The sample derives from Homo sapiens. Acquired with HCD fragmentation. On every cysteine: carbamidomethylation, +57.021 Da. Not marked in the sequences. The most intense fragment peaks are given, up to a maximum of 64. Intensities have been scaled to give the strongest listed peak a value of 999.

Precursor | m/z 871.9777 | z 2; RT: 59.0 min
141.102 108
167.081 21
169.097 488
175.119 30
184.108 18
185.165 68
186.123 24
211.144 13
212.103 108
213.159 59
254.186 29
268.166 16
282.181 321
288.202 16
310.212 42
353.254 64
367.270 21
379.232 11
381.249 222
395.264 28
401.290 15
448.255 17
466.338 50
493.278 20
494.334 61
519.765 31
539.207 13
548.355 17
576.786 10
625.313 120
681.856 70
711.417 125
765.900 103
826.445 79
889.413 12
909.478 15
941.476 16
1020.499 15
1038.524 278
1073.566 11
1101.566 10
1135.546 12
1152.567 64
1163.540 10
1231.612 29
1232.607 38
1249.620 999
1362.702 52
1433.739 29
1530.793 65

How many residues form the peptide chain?
Peptide length = 15 residues.

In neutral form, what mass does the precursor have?
1741.941 Da, the result of (m/z minus 1.00728) times 2.

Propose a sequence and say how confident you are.
1. VLPALPNPDDYFLLR (prob. 0.99)

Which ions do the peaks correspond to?
141.102 [internal PA-CO], 169.097 [internal PA], 175.119 [y1], 184.108 [internal PN-CO], 185.165 [a2], 211.144 [internal LP], 212.103 [internal PN], 213.159 [b2], 282.181 [internal LPA], 288.202 [y2], 310.212 [b3], 353.254 [a4], 379.232 [internal PALP], 381.249 [b4], 395.264 [internal LPAL], 401.290 [y3], 466.338 [a5], 493.278 [internal PALPN], 494.334 [b5], 519.765 [y8++], 539.207 [internal PNPDD], 548.355 [y4], 576.786 [y9++], 625.313 [y10++], 681.856 [y11++], 711.417 [y5], 765.900 [y13++], 826.445 [y6], 941.476 [y7], 1038.524 [y8], 1135.546 [y9-NH3], 1152.567 [y9], 1231.612 [y10-H2O], 1232.607 [y10-H2O isotope], 1249.620 [y10], 1362.702 [y11], 1433.739 [y12], 1530.793 [y13]

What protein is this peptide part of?
SEC14-like protein 2 (SEC14L2, O76054), residues 26 to 40 (shared; other genes: 1).